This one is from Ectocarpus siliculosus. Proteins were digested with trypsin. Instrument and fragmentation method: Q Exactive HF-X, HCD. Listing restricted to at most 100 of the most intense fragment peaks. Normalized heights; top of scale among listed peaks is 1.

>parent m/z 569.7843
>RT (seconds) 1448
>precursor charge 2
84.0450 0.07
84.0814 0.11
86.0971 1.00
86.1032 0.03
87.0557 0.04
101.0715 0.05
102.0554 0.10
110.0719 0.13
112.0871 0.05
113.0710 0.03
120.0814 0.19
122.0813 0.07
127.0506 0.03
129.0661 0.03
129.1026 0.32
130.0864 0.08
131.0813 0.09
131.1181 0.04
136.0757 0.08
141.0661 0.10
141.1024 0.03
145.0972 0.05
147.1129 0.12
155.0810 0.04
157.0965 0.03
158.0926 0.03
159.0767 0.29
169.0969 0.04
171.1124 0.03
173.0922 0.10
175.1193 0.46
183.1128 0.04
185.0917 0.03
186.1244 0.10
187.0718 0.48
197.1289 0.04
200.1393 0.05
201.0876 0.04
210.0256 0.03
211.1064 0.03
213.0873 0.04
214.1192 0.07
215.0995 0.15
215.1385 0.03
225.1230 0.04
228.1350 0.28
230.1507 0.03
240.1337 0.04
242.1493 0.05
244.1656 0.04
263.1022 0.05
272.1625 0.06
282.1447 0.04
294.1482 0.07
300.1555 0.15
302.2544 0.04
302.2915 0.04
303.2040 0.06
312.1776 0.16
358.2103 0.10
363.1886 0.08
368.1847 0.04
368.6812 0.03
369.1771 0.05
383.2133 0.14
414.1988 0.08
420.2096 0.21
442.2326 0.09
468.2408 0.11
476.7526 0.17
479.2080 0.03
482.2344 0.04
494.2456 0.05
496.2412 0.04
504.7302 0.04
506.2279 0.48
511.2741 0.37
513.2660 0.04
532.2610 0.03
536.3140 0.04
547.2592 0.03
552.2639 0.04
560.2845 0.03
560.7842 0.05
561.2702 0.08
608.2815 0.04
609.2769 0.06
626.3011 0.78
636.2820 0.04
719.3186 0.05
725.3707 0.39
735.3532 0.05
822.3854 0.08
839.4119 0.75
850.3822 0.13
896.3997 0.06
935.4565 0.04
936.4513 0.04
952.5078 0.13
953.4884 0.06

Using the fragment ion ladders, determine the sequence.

The precursor's neutral mass is 1137.554 Da, given m/z 569.7843 and charge 2+.

Reading from the C-terminal end, the y series starts at water plus a proton (19.018):
y1 175.1193: +156.1015 = R
y2 312.1776: +137.0583 = H
y3 383.2133: +71.0357 = A
y4 511.2741: +128.0608 = Q
y5 626.3011: +115.0270 = D
y6 725.3707: +99.0696 = V
y7 839.4119: +114.0412 = N
Gap between the last y ion and the whole peptide (MH+): 299.15 = a gap that fits L/I + W (order open)

b series, read from the N-terminus, beginning at a proton (1.007):
b? 187.0718: +186.0645 = a gap that fits W, or A + D, or E + G (order open)
b? 300.1555: +113.0837 = L/I
b? 414.1988: +114.0433 = N
b? 513.2660: +99.0672 = V

What the steps support is <186.0645>LNVDQAHR; they leave the rest open. Any L could be I.

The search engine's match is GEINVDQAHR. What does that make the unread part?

- GE: calculated 186.064, observed 186.0645
The peptide's calculated mass is 1137.553 Da.

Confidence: high
What each peak is:
  86.0971 immonium L/I
  626.3011 y(5)
  839.4119 y(7)
  187.0718 b(2)
  175.1193 y(1)
  725.3707 y(6)
  511.2741 y(4)
  159.0767 a(2)
  228.1350 int(IN)
  420.2096 y(7)++
  476.7526 y(8)++
  312.1776 y(2)
  300.1555 b(3)
  383.2133 y(3)
  110.0719 immonium H
  468.2408 y(8)-NH3++
  102.0554 immonium E
  186.1244 int(NV-CO)
  442.2326 int(INVD)
  822.3854 y(7)-NH3
  414.1988 b(4)
  561.2702 precursor-NH3++
  363.1886 y(6)++
  84.0450 immonium E-H2O
  214.1192 int(NV)
  272.1625 a(3)
  609.2769 y(5)-NH3
  560.7842 precursor-H2O++
  112.0871 immonium R-NH3
  200.1393 int(IN-CO)
  494.2456 y(4)-NH3
  101.0715 immonium Q
  87.0557 immonium N
  282.1447 b(3)-H2O
  513.2660 b(5)
  496.2412 b(5)-NH3
  158.0926 y(1)-NH3